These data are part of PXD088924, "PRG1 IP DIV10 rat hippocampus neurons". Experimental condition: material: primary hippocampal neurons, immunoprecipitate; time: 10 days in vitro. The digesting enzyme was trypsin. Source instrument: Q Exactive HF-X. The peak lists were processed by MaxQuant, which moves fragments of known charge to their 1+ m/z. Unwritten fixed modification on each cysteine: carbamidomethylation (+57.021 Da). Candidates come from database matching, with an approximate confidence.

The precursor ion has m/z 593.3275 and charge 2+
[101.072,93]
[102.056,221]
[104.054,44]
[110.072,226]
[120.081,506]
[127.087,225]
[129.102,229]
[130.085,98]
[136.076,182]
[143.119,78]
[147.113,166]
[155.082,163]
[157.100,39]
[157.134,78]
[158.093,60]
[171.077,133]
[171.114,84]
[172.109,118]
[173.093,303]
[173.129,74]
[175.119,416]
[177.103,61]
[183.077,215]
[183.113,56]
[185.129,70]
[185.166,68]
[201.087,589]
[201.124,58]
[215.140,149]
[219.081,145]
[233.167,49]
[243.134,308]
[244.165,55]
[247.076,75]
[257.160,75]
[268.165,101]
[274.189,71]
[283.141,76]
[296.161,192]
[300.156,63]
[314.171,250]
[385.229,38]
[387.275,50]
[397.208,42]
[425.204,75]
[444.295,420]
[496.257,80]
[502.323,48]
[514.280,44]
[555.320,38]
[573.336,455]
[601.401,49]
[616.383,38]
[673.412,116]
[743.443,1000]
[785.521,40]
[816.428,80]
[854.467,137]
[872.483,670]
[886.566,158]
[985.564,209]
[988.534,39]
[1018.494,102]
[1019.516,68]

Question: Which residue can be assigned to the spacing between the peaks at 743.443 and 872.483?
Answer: For a gap of 129.040, the match is glutamate (E), with residue mass 129.043.

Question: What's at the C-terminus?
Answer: The residue is arginine (R).

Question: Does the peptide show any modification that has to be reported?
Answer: No modification to report.

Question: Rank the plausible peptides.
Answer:
1. EALEAVEGLVR (99%)

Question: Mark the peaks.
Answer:
  743.44 y7
  872.48 y8
  201.09 b2
  573.34 y5
  444.30 y4
  175.12 y1
  243.13 LE internal
  173.09 a2
  314.17 b3
  102.06 a1
  183.08 b2-H2O
  985.56 y9
  296.16 b3-H2O
  215.14 LE-CO internal
  854.47 y8-H2O
  171.11 AV internal
  157.13 AL-CO internal
  143.12 AV-CO internal
  425.20 b4-H2O
  257.16 y2-NH3
  274.19 y2
  185.13 AL internal
  300.16 EAV internal
  158.09 y1-NH3
  387.28 y3
  555.32 y5-H2O

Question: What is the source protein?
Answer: Cytoskeleton-associated protein 5 (Ckap5, A0A8I6ALB1), residues 298 to 308.

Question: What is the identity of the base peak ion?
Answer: m/z 743.443 is labelled y7, which refers to the last 7 residues (AVEGLVR), charge 1+.

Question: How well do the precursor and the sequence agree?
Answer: We calculate m/z 593.3273, so the error is +0.3 ppm.